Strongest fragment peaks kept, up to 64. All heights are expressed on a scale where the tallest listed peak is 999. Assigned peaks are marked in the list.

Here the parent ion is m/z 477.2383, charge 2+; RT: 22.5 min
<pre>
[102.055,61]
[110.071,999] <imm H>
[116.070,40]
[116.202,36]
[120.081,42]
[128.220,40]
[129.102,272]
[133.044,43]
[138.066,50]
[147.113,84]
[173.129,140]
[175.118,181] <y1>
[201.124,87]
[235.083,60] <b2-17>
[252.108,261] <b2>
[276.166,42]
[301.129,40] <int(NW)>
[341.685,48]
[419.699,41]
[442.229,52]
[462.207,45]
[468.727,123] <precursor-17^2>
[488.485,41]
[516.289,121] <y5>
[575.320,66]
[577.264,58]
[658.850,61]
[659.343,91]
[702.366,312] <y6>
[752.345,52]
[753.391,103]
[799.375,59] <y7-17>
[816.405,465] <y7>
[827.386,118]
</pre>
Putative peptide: HNWGQGVR [99%]
Formula: C41H60N16O11 | Theoretical neutral mass: 952.4627 Da | Precursor mass error: -0.7 ppm | Share of listed intensity explained: 61% | Cleavages seen: 4 of 7 | From protein: Derlin (LOC103161457, A0A8C2QG81) | Observed mass: 952.462 Da | Residues whose order the peaks leave open: G4-V7

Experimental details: The sample is from Cricetulus griseus. Protein cleavage by trypsin. Fragmentation was carried out by HCD, with Orbitrap Eclipse as the instrument.